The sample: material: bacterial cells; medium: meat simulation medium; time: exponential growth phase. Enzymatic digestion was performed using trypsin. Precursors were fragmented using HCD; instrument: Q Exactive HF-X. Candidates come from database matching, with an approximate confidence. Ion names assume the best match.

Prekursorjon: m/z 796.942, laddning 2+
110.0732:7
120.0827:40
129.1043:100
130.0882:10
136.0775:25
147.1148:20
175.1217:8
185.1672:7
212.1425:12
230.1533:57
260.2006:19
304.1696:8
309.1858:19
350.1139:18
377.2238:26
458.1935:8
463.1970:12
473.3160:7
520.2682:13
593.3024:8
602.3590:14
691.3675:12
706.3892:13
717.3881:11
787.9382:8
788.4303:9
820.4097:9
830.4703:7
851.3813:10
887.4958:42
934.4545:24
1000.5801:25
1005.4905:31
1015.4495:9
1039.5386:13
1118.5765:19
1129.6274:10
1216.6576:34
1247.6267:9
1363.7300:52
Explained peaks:
ion	m/z
y1+ +K	147.1148
y2+ +L	260.2006
y4+ +NV	473.3160
y5+ +E	602.3590
y6+ +D	717.3881
y7+ +L	830.4703
y8+ +G	887.4958
y9+ +L	1000.5801
y10+ +E	1129.6274
y11+ +S	1216.6576
y12+ +F	1363.7300
b2+ +TK	230.1533
b3+ +F	377.2238
b5+ +SE	593.3024
b6+ +L	706.3892
y1-H2O+	129.1043
y1-NH3+	130.0882
b2-H2O+	212.1425
precursor-H2O++	787.9382
precursor-NH3++	788.4303
internal DENV	458.1935
imm F	120.0827
Interpretation: TKFSELGLDENVLK (0.99)
Monoisotopic mass: 1591.8457 Da; Matched intensity: 68%; Cleavages seen: 11 of 13; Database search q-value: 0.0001; From protein: DEAD-box ATP-dependent RNA helicase CshA (cshA, A0A2X0QDV6); Protein positions: 2-15; Organism: Brochothrix thermosphacta; Residues the ladder does not order: T1-K2, N11-V12
Likely also present: SSTAELANETC(+57.02)AAIR/2 at m/z 797.39, with y1+ 175.1217, y6+ 691.3675, y7+ 820.4097, y8+ 934.4545, y9+ 1005.4905, y10+ 1118.5765, y11+ 1247.6267